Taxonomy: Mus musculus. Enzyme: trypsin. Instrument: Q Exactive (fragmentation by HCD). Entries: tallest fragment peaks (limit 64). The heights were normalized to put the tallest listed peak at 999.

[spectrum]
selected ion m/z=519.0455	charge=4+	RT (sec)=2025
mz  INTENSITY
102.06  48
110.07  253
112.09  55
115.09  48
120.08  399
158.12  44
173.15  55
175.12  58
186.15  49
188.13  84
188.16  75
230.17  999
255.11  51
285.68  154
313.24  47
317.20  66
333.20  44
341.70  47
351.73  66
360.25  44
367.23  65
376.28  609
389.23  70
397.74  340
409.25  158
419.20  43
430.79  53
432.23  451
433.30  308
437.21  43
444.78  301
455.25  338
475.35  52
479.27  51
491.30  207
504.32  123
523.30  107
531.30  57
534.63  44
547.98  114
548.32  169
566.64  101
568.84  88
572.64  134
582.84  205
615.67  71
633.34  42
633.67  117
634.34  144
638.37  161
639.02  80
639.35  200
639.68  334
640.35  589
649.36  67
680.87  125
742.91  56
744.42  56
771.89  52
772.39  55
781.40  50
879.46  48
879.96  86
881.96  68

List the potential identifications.
1. [TMT6plex]-SDVK[TMT6plex]FEDRFDK[TMT6plex] [99%]

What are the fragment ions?
230.17	whole tag
376.28	y1
640.35	b7²⁺
432.23	b2
120.08	immonium F
397.74	y4²⁺
455.25	y5²⁺
444.78	b4²⁺
491.30	y2
582.84	b6²⁺
548.32	y9³⁺ 13C
638.37	y3
547.98	y9³⁺
566.64	b10³⁺
389.23	y4-NH3²⁺
317.20	b1
531.30	b3
112.09	immonium R-NH3
479.27	b8³⁺
102.06	immonium E
419.20	internal DRF

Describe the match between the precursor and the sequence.
The deviation from the calculated m/z of 519.0450 is +0.9 ppm.

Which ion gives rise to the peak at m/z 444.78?
The ion at m/z 444.78 is b4²⁺, corresponding to the first 4 residues (SDVK), charge 2+.

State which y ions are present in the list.
y1, y2, y3, y4, y5 and y9.